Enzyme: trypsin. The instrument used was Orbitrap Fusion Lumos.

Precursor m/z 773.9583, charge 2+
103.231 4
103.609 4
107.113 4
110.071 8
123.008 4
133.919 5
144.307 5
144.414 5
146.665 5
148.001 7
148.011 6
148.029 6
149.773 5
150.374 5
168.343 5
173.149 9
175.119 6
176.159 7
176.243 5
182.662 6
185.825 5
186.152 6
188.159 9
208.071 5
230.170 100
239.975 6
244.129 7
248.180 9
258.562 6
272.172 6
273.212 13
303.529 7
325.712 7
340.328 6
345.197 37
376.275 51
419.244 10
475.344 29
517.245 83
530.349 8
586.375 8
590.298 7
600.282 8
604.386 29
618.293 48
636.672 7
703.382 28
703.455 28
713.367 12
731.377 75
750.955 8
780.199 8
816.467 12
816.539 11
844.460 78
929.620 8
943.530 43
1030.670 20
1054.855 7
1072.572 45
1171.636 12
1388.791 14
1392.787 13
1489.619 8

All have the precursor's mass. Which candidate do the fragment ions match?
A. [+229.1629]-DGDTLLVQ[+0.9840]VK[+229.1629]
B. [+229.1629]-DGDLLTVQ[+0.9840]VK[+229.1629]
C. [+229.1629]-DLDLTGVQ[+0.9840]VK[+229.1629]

The answer is A. How many b and y ions does each candidate match? 15 for A, 11 for B and 9 for C.

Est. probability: 99%
Assigned peaks: 230.170 cleaved tag, 345.197 b1, 376.275 y1, 475.344 y2, 517.245 b3, 586.375 y3-H2O, 590.298 a4, 600.282 b4-H2O, 604.386 y3, 618.293 b4, 703.382 a5, 703.455 y4, 713.367 b5-H2O, 731.377 b5, 816.467 a6, 816.539 y5, 844.460 b6, 929.620 y6, 943.530 b7, 1030.670 y7, 1072.572 b8, 1171.636 b9